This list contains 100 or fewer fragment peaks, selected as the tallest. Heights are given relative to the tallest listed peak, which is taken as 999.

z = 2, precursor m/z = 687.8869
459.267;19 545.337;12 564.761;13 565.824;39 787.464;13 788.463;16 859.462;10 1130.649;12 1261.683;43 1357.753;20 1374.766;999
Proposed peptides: {"LMK[hydroxyisobutyryl]ELEEIRK": 0.40}
Observed mass: 1373.759 Da
Assignments:
parent	1374.77
y9	1261.68
y8(2+)	565.82
b3	459.27
y6	787.46
y8	1130.65
y4	545.34

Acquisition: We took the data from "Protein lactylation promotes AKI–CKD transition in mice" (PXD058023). The sample originates from Mus musculus. Conditions of this sample: material: kidney. Proteolytic enzyme: trypsin. Tandem mass spectra were obtained on timsTOF Pro. Where isotope peaks gave a fragment's charge, it was converted to its singly charged m/z.